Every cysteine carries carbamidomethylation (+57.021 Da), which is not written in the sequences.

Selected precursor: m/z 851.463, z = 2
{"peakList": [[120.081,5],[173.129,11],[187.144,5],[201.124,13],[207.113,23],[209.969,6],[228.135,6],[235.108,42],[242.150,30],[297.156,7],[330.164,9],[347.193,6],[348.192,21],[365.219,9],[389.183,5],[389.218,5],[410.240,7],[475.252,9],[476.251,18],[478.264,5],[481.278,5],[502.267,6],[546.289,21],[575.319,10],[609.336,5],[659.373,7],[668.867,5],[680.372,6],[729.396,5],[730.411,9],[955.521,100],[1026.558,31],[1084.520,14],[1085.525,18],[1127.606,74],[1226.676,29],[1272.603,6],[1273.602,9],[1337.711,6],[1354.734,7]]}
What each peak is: imm F (120.081), int VT-28 (173.129), int VT (201.124), a2 (207.113), int QV (228.135), b2 (235.108), int LQ (242.150), int APQ (297.156), y3-17 (330.164), y3 (347.193), b3 (348.192), int FLQ (389.218), int PQAI (410.240), y4 (475.252), b4 (476.251), y9^2 (478.264), int PQAIA (481.278), y5 (546.289), b5 (575.319), int PQAIAQ (609.336), y6 (659.373), y13-18^2 (668.867), b7-18 (729.396), y7 (730.411), y9 (955.521), y10 (1026.558), y11 (1127.606), y12 (1226.676), b13-18 (1337.711), y13 (1354.734)
Leading candidate: SFLQVTAPQAIAQAEK
Confidence in the match: very strong
Mods: none
Elemental formula: C76H124N20O24
Calculated mass: 1700.9097 Da
Backbone bonds with an ion: 11 of 15
Protein's organism: Synechocystis sp.
Observed mass: 1700.911 Da

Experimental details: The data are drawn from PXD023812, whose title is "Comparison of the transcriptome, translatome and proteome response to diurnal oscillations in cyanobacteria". The biological source of the sample is Synechocystis sp. PCC 6803 substr. GT-I. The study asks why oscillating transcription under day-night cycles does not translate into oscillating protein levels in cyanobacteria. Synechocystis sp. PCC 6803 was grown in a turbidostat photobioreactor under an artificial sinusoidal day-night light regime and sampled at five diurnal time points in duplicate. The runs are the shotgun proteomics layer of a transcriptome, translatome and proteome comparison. Recorded for this sample: strain: PCC 6803 substrain GT-I; material: cells; medium: BG-11; setting: turbidostat photobioreactor, artificial day-night light regime, 7% CO2. The sample was digested using trypsin. MS instrument: Q Exactive HF | fragmentation: HCD.